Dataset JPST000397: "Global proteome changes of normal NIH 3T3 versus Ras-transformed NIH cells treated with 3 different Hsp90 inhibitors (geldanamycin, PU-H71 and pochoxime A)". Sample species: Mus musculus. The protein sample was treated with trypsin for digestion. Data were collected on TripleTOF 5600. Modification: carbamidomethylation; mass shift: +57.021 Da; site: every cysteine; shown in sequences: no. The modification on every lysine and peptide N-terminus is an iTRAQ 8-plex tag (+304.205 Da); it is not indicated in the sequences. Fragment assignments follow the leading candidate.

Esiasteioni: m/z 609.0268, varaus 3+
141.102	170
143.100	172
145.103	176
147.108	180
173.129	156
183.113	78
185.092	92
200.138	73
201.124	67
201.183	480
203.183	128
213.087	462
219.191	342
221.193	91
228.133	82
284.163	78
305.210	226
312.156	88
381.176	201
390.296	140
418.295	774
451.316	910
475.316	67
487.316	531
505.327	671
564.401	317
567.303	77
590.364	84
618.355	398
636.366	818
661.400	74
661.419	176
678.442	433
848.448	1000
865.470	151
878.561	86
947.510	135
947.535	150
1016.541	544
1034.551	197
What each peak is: SL-CO internal = 173.129; SL-H2O internal = 183.113; PD-CO internal = 185.092; LN-CO internal = 200.138; SL internal = 201.124; PD internal = 213.087; LN internal = 228.133; intact tag = 305.210; PDV internal = 312.156; a1 = 390.296; b1 = 418.295; y1 = 451.316; b2-H2O = 487.316; b2 = 505.327; y2 = 564.401; b3-H2O = 618.355; b3 = 636.366; y3-NH3 = 661.419; y3 = 678.442; b5 = 848.448; y5 = 878.561; b6 = 947.510; b7-H2O = 1016.541; b7 = 1034.551
Potential peptides:
- ISMPDVSLNLK	0.99
Mods: only the fixed ones
Chemical formula: C67[13C]14H141N19[15N]2O23S
Theoretical neutral mass: 1824.0640 Da
Error: -3.0 ppm
Bonds covered: 9 of 10
Protein: AHNAK nucleoprotein (Ahnak, E9Q616)
Organism: Mus musculus